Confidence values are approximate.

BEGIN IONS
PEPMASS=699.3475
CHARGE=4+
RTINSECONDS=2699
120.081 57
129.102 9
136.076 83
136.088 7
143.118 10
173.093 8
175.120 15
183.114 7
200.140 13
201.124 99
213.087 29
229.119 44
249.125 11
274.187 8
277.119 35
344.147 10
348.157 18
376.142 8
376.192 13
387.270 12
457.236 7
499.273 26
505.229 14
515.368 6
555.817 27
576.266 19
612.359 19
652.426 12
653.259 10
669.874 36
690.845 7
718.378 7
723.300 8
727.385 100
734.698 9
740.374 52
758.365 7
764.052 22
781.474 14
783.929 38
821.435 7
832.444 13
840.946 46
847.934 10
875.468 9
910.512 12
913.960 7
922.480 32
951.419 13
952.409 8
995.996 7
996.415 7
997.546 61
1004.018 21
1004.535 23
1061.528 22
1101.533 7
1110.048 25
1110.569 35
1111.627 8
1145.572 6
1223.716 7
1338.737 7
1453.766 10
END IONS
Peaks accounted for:
175.120: y1
274.187: y2
387.270: y3
515.368: y4
652.426: y5
781.474: y6
910.512: y7
997.546: y8
499.273: y8^2
555.817: y9^2
1223.716: y10
612.359: y10^2
1338.737: y11
669.874: y11^2
1453.766: y12
727.385: y12^2
783.929: y13^2
840.946: y14^2
922.480: y15^2
1004.018: y16^2
1061.528: y17^2
1110.048: y18^2
740.374: y18^3
1145.572: y19^2
764.052: y19^3
229.119: b2
376.192: b3
505.229: b4
576.266: b5
951.419: b8
718.378: y12-18^2
832.444: y14-17^2
913.960: y15-17^2
1101.533: y18-17^2
201.124: a2
213.087: int PD
249.125: int FE-28
277.119: int FE
344.147: int IDD
348.157: int FEA
653.259: int PDYYN
120.081: imm F
136.076: imm Y
Candidate peptides:
#1 DLFEAPDYYNIDDLLSEEHKLVR, very strong, 99%
Modifications: none; Molecular formula: C126H188N30O42; Calculated monoisotopic mass: 2793.3497 Da; Precursor error: +4.0 ppm; Backbone bonds with an ion: 21 of 22; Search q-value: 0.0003; From protein: Glutaryl-CoA dehydrogenase (Celly_1694, F0RAW2); Position in protein: 4-26; Measured neutral mass: 2793.361 Da; Cleavage: one end was not made by the enzyme; Stretches of unproven order: D1-L2

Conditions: The study covers Cellulophaga lytica and Pseudosulfitobacter pseudonitzschiae. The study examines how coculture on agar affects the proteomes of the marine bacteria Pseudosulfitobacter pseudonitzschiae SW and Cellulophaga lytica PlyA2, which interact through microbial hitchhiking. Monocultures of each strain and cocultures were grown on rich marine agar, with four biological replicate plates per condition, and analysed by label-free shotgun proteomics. The sample: material: cells from agar colonies; medium: RMAR agar (1.2% agar). The protease here was trypsin. Acquisition: HCD on Orbitrap Exploris 480.